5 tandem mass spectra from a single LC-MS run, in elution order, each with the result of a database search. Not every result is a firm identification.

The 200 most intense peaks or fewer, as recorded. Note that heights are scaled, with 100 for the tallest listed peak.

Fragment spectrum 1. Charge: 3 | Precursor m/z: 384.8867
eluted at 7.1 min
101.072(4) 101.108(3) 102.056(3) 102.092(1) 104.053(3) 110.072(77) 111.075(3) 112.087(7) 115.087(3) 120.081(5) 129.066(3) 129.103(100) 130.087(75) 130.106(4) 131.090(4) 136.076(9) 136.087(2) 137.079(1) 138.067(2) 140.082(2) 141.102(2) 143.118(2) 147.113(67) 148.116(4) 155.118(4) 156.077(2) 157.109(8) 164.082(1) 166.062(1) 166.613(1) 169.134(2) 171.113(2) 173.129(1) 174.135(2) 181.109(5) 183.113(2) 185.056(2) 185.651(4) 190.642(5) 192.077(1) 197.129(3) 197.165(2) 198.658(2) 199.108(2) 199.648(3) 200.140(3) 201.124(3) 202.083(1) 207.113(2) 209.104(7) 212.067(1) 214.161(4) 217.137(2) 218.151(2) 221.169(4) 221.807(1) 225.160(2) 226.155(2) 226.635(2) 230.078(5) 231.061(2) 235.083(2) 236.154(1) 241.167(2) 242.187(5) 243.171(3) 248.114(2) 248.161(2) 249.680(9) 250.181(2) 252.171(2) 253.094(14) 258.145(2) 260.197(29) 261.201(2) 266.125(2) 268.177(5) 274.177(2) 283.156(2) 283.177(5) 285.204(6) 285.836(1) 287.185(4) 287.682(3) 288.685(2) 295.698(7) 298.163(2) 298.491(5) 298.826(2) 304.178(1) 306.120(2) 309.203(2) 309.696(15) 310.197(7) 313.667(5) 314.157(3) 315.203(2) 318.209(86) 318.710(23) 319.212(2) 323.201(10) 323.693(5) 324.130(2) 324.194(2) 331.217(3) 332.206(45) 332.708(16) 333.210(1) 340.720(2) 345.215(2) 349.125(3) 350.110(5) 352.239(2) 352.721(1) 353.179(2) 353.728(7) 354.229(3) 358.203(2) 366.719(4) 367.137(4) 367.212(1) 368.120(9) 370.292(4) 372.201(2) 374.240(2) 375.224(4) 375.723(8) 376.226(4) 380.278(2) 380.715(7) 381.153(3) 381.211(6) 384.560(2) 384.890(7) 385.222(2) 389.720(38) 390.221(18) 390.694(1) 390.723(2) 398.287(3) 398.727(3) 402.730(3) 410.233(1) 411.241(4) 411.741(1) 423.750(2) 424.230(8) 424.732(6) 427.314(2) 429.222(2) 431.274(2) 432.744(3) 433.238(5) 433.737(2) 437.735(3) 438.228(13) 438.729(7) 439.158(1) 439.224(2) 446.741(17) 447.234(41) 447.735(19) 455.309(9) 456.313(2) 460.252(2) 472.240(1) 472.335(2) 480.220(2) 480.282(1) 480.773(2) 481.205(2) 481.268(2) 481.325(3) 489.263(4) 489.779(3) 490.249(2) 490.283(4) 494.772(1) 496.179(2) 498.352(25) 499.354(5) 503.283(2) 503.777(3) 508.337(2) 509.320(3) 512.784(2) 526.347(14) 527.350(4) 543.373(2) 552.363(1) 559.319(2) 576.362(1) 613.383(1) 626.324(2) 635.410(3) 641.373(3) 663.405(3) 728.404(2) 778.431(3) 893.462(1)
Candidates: {"RKLGAHDN[+0.9840]LK": "99%"}
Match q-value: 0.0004; Taxon: Mus musculus; Neutral mass: 1151.638 Da; Order not shown by the fragments: R1-K2
Fragment matches: 129.103 = y1-H2O | 110.072 = imm H | 130.087 = y1-NH3 | 147.113 = y1 | 332.206 = b6²⁺ | 447.234 = b8²⁺ | 389.720 = b7²⁺ | 260.197 = y2 | 498.352 = a5 | 447.735 = b8²⁺ 13C | 390.221 = b7²⁺ 13C | 332.708 = b6²⁺ 13C | 526.347 = b5 | 253.094 = int(HD) | 438.228 = b8-H2O²⁺ | 323.201 = b6-H2O²⁺ | 455.309 = b4 | 368.120 = int(HDN[+0.9840]) | 380.715 = b7-H2O²⁺ | 112.087 = imm R-NH3 | 438.729 = b8-H2O²⁺ 13C | 384.890 = precursor³⁺ | 209.104 = int(AH) | 285.204 = b2 | 381.211 = b7-NH3²⁺ | 268.177 = b2-NH3 | 242.187 = y2-H2O | 499.354 = a5 13C | 190.642 = b3-H2O²⁺ | 181.109 = int(AH-CO) | 323.693 = b6-NH3²⁺ | 130.106 = y1-H2O 13C | 148.116 = y1 13C | 370.292 = a3 | 527.350 = b5 13C | 375.224 = y3 | 101.072 = int(GA-CO) | 131.090 = y1-NH3 13C | 101.108 = imm K | 381.153 = int(GAHD) | 663.405 = b6 | 778.431 = b7 | 314.157 = y5²⁺ | 111.075 = imm H 13C | 503.777 = b9²⁺ | 243.171 = y2-NH3 | 129.066 = int(GA) | 398.287 = b3 | 635.410 = a6 | 199.648 = b3²⁺ | 509.320 = b5-NH3 | 427.314 = a4 | 231.061 = int(DN[+0.9840]) | 385.222 = precursor³⁺ 13C | 324.130 = int(AHD) | 390.723 = b7²⁺ 13C2 | 261.201 = y2 13C | 481.205 = int(HDN[+0.9840]L) | 324.194 = b6-NH3²⁺ 13C | 490.249 = y4 | 380.278 = b3-H2O | 456.313 = b4 13C | 266.125 = int(GAH) | 508.337 = b5-H2O | 171.113 = int(LG) | 143.118 = int(LG-CO) | 893.462 = b8 | 439.158 = int(AHDN[+0.9840]) | 472.240 = y4-H2O | 494.772 = b9-H2O²⁺ | 333.210 = b6²⁺ 13C2

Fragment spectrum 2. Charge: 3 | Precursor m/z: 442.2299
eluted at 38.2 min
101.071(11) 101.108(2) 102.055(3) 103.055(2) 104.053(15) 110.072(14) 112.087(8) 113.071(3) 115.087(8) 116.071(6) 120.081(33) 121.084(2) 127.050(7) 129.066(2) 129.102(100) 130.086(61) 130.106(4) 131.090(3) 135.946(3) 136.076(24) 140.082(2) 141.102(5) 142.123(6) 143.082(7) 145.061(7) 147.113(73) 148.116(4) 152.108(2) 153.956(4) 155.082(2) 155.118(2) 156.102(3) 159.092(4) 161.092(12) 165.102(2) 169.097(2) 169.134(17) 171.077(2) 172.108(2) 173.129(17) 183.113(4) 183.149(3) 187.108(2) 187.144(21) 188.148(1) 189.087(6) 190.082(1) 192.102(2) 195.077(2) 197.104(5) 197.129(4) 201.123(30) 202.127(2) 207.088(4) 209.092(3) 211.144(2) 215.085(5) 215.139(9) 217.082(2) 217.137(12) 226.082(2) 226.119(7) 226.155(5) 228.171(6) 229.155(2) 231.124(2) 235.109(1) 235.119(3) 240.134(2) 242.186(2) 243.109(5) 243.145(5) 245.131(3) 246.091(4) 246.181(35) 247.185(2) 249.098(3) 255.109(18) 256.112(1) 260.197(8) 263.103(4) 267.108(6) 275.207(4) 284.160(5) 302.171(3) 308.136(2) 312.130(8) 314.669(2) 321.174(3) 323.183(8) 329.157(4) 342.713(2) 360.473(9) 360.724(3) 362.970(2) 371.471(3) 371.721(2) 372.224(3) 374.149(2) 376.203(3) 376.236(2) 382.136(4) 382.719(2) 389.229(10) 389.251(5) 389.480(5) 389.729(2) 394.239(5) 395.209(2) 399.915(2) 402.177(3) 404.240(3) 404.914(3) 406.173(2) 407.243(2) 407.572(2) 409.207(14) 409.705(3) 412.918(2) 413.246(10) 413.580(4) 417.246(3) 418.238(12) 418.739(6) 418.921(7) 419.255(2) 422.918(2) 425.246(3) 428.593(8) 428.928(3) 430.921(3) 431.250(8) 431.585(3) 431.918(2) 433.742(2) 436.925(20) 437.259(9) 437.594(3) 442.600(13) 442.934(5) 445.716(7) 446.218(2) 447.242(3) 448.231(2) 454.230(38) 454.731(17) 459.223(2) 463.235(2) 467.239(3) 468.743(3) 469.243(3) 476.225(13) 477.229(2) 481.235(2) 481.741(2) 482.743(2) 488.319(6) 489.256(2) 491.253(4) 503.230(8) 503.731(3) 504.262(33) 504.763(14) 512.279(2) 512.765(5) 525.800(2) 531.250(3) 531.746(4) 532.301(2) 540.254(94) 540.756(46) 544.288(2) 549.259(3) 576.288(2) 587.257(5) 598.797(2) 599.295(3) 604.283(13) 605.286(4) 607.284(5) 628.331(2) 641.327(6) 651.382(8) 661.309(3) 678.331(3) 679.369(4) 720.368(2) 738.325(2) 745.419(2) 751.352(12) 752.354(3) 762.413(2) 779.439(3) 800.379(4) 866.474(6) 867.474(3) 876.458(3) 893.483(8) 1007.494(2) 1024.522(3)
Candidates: {"[+57.0215]-DRFQGRFDVK": "65%"}
Neutral mass: 1323.668 Da
Fragment matches: 129.102 = y1-H2O | 540.254 = b8²⁺ | 147.113 = y1 | 130.086 = y1-NH3 | 540.756 = b8²⁺ 13C | 246.181 = y2 | 120.081 = imm F | 409.207 = b6²⁺ | 604.283 = b4 | 476.225 = b3 | 101.071 = imm Q | 112.087 = imm R-NH3 | 312.130 = b2-NH3 | 145.061 = a1 | 228.171 = y2-H2O | 587.257 = b4-NH3 | 329.157 = b2 | 800.379 = b6-NH3 | 605.286 = b4 13C | 491.253 = y4-NH3 | 130.106 = y1-H2O 13C | 148.116 = y1 13C | 531.746 = b8-NH3²⁺ | 661.309 = b5 | 531.250 = b8-H2O²⁺ | 409.705 = b6²⁺ 13C | 131.090 = y1-NH3 13C | 576.288 = a4 | 489.256 = int(RFQG) | 101.108 = imm K | 482.743 = b7²⁺ | 247.185 = y2 13C | 477.229 = b3 13C | 448.231 = a3 | 121.084 = imm F 13C | 229.155 = y2-NH3

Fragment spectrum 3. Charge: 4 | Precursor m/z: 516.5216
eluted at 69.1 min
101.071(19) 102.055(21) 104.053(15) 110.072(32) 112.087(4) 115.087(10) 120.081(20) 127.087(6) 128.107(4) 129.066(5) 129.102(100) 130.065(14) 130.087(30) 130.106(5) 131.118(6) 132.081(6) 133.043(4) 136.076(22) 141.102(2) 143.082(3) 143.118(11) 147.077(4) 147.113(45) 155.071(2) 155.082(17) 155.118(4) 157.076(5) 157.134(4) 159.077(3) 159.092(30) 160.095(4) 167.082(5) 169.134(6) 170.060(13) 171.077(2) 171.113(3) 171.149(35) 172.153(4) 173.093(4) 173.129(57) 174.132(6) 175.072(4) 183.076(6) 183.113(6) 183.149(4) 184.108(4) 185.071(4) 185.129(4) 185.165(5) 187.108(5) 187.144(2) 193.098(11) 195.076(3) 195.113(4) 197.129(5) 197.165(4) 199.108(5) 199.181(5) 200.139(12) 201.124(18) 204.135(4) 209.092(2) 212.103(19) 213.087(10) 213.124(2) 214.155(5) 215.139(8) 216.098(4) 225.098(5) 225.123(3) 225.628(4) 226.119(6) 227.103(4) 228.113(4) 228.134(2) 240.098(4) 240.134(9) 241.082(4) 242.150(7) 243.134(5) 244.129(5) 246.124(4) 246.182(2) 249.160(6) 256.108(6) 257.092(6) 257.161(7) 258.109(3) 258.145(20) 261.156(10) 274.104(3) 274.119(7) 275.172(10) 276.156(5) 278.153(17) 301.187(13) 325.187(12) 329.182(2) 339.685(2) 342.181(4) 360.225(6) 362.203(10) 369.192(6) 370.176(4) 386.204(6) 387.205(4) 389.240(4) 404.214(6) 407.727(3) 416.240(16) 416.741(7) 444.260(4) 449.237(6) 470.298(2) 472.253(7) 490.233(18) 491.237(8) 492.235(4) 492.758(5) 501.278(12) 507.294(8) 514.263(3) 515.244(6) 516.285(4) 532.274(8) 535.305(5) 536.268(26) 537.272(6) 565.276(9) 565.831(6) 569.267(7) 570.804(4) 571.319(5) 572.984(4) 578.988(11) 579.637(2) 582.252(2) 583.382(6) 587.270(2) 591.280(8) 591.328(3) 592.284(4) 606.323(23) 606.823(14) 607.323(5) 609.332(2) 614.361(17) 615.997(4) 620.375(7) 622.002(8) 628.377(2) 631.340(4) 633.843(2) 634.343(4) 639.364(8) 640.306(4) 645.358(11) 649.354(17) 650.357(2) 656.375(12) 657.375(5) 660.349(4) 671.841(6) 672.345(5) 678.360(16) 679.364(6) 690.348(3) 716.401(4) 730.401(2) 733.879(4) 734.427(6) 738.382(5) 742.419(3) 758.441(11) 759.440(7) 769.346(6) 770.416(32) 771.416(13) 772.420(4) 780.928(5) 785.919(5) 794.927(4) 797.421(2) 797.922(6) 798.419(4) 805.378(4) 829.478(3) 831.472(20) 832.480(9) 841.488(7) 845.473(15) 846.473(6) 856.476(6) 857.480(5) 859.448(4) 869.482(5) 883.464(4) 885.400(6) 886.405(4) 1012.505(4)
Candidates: {"AKEEELQRLNMALSSSQK as its M+1 isotope": "99%"}
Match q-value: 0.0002; Taxon: Mus musculus; Neutral mass: 2062.057 Da (M+1 peak); Order not shown by the fragments: A1-K2, L6-R8, L9-N10
Fragment matches: 129.102 = y1-H2O | 147.113 = y1 | 130.087 = y1-NH3 | 536.268 = y5 | 606.323 = b10²⁺ | 102.055 = imm E | 258.145 = y2-NH3 | 101.071 = imm Q | 649.354 = y6 | 104.053 = imm M | 606.823 = b10²⁺ 13C | 301.187 = a3 | 200.139 = b2 | 275.172 = y2 | 362.203 = y3 | 257.161 = y2-H2O | 449.237 = y4 | 671.841 = b11²⁺ | 537.272 = y5 13C | 183.113 = b2-NH3 | 492.758 = b8²⁺ | 130.106 = y1-H2O 13C | 607.323 = b10²⁺ 13C2 | 672.345 = b11²⁺ 13C | 631.340 = y6-H2O | 173.093 = y3-NH3²⁺ | 112.087 = imm R-NH3 | 225.123 = y4²⁺ | 650.357 = y6 13C | 329.182 = b3 | 587.270 = b5

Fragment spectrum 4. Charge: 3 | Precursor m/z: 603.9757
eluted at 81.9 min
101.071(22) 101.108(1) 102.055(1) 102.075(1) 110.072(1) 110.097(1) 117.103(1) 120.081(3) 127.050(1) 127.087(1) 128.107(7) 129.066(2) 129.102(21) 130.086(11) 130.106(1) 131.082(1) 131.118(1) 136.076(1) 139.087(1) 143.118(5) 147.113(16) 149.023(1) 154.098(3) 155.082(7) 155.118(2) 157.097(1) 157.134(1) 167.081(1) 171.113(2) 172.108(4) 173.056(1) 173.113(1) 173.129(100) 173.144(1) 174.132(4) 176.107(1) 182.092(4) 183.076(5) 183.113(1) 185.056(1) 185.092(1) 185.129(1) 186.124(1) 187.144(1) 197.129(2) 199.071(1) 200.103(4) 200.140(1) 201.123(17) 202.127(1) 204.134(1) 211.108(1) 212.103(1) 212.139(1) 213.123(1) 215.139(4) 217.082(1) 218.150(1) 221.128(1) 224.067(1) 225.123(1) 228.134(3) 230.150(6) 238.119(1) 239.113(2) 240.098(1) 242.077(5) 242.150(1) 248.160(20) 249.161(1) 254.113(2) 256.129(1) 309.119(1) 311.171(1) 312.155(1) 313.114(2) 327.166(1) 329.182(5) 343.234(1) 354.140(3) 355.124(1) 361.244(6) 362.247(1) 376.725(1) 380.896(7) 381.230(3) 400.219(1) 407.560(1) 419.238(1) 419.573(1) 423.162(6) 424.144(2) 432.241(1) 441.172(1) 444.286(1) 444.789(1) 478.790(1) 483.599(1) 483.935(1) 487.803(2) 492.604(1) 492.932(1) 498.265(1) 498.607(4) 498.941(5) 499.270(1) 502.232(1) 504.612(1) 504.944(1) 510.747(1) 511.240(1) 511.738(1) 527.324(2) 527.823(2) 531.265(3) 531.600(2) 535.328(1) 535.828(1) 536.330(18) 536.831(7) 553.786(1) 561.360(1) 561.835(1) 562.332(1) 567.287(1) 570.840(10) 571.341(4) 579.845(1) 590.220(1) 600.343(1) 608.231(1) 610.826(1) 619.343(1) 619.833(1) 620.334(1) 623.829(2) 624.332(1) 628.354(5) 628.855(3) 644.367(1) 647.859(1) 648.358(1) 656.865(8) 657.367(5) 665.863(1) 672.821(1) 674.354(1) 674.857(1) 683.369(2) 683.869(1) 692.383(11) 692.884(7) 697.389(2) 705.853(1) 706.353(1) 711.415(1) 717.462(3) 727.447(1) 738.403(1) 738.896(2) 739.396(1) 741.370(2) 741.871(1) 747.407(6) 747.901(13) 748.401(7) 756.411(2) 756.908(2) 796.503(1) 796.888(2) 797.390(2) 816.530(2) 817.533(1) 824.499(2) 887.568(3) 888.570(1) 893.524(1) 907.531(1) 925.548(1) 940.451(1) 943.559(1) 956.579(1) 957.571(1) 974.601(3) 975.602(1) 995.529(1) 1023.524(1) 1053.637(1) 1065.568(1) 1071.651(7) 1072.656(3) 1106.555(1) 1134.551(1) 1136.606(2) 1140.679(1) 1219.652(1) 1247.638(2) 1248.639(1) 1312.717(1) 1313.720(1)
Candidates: {"TVQAGDS[+79.9663]PSAVRSILTK": "99%"}
Taxon: Mus musculus; Neutral mass: 1808.905 Da; Order not shown by the fragments: T1-V2, G5-D6, S13-I14
Fragment matches: 173.129 = a2 | 101.071 = imm Q | 129.102 = y1-H2O | 248.160 = y2 | 536.330 = y10²⁺ | 201.123 = b2 | 147.113 = y1 | 692.383 = y14-H3PO4²⁺ | 130.086 = y1-NH3 | 570.840 = y11-H3PO4²⁺ | 656.865 = y13-H3PO4²⁺ | 1071.651 = y10 | 692.884 = y14-H3PO4²⁺ 13C | 536.831 = y10²⁺ 13C | 361.244 = y3 | 230.150 = y2-H2O | 657.367 = y13-H3PO4²⁺ 13C | 329.182 = b3 | 628.354 = y12-H3PO4²⁺ | 143.118 = int(AV-CO) | 172.108 = int(QA-CO) | 174.132 = a2 13C | 571.341 = y11-H3PO4²⁺ 13C | 215.139 = int(LT) | 200.103 = int(QA) | 887.568 = y8 | 717.462 = y6 | 628.855 = y12-H3PO4²⁺ 13C | 1072.656 = y10 13C | 228.134 = int(VQ) | 974.601 = y9 | 756.908 = y15-H3PO4²⁺ 13C | 796.888 = y15-NH3²⁺ | 487.803 = y9²⁺ | 816.530 = y7 | 756.411 = y15-H3PO4²⁺ | 197.129 = int(LT-H2O) | 171.113 = int(AV) | 741.370 = y14²⁺ | 527.324 = y10-H2O²⁺ | 129.066 = int(AG) | 527.823 = y10-H2O²⁺ 13C | 797.390 = y15-NH3²⁺ 13C | 705.853 = y13²⁺ | 167.081 = int(PS-H2O) | 183.113 = b2-H2O | 561.360 = y5 | 619.833 = y11²⁺ | 185.092 = int(PS) | 200.140 = int(VQ-CO) | 444.286 = y8²⁺ | 130.106 = y1-H2O 13C | 888.570 = y8 13C | 256.129 = int(PSA) | 1140.679 = y11-H3PO4 | 157.097 = int(PS-CO) | 101.108 = imm K | 249.161 = y2 13C | 311.171 = b3-H2O | 610.826 = y11-H2O²⁺ | 1313.720 = y13-H3PO4 13C | 975.602 = y9 13C | 1053.637 = y10-H2O | 187.144 = int(LT-CO) | 1312.717 = y13-H3PO4 | 312.155 = b3-NH3 | 706.353 = y13²⁺ 13C | 102.075 = imm Q 13C | 173.056 = int(GD) | 400.219 = b4 | 817.533 = y7 13C | 741.871 = y14²⁺ 13C | 620.334 = y11²⁺ 13C | 957.571 = y9-NH3 | 343.234 = y3-H2O | 202.127 = b2 13C | 238.119 = int(PSA-H2O) | 362.247 = y3 13C | 173.113 = int(QA-CO) 13C | 444.789 = y8²⁺ 13C

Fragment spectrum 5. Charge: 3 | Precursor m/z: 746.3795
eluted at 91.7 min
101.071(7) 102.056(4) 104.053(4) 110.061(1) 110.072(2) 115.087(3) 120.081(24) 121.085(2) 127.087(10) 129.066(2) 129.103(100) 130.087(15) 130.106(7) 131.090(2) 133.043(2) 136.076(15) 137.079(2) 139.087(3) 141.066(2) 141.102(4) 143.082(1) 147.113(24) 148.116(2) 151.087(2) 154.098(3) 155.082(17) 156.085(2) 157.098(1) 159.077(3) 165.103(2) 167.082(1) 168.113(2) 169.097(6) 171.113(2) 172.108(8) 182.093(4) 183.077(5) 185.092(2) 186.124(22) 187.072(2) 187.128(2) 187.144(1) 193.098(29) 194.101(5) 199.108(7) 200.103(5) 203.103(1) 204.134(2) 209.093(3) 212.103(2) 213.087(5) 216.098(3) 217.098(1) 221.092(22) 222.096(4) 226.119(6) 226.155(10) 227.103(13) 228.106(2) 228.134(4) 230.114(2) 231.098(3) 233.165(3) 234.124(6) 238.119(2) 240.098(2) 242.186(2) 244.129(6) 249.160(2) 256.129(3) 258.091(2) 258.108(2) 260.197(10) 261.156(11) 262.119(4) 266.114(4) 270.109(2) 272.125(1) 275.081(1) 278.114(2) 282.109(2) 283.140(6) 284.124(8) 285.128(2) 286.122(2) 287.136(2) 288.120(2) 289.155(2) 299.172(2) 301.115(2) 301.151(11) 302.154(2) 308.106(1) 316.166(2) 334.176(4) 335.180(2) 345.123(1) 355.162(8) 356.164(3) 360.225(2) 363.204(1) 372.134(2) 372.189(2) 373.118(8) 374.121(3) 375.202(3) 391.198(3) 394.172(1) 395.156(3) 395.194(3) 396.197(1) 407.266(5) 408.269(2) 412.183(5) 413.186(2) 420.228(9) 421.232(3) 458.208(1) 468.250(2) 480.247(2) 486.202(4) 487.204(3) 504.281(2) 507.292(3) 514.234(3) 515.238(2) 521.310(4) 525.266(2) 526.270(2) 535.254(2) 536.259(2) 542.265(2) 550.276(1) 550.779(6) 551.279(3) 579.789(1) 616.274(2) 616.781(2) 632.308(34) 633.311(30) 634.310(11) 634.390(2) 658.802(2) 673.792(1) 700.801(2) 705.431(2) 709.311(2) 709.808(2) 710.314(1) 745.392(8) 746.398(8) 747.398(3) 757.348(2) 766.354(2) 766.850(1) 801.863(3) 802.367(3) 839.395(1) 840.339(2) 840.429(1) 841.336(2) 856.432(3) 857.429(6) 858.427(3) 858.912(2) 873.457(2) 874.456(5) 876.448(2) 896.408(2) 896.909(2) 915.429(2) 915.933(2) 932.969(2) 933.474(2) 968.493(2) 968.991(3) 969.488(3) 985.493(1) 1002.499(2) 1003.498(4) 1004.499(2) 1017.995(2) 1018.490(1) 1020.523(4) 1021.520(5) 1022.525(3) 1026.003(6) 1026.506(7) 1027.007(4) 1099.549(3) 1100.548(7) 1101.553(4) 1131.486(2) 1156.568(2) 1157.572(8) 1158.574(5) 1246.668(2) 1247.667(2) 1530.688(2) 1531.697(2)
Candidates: {"GKN[+0.9840]ANAQERSGAMSQALNFIK as its M+1 isotope": "85%"}
Taxon: Mus musculus; Neutral mass: 2236.117 Da (M+1 peak); Order not shown by the fragments: G1-K2, N5-A6, Q7-M13, S14-Q15
Fragment matches: 129.103 = y1-H2O | 147.113 = y1 | 120.081 = imm F | 186.124 = b2 | 130.087 = y1-NH3 | 301.151 = b3 | 261.156 = y4²⁺ | 260.197 = y2 | 284.124 = b3-NH3 | 355.162 = b4-NH3 | 130.106 = y1-H2O 13C | 1026.506 = y19²⁺ 13C | 101.071 = imm Q | 169.097 = b2-NH3 | 283.140 = b3-H2O | 1026.003 = y19²⁺ | 407.266 = y3 | 521.310 = y4 | 102.056 = imm E | 104.053 = imm M | 1027.007 = y19²⁺ 13C2 | 356.164 = b4-NH3 13C | 968.991 = y18²⁺ 13C | 802.367 = b16²⁺ 13C | 801.863 = b16²⁺ | 969.488 = y18²⁺ 13C2 | 216.098 = int(SGA) | 375.202 = int(LNF) | 933.474 = y17²⁺ 13C | 634.390 = y5 | 121.085 = imm F 13C | 705.431 = y6 | 968.493 = y18²⁺ | 301.115 = int(N[+0.9840]AN) | 766.354 = b15²⁺ | 242.186 = y2-H2O | 204.134 = y3²⁺ | 302.154 = b3 13C | 287.136 = int(SQA) | 187.128 = b2 13C | 915.933 = b18²⁺ 13C | 168.113 = b2-H2O | 504.281 = y4-NH3 | 299.172 = int(ALN) | 131.090 = y1-NH3 13C | 1531.697 = b15 | 932.969 = y17²⁺ | 658.802 = b13²⁺ | 757.348 = b15-H2O²⁺ | 372.189 = b4 | 285.128 = b3-NH3 13C | 408.269 = y3 13C | 148.116 = y1 13C | 915.429 = b18²⁺ | 766.850 = b15²⁺ 13C | 840.429 = y15²⁺

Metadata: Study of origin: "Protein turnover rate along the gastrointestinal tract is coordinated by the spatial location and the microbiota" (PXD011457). Sample species: Mus musculus. Conditions of this sample: fraction: SAX fraction pH 11. The proteins underwent trypsin digestion. Ion dissociation was performed by HCD.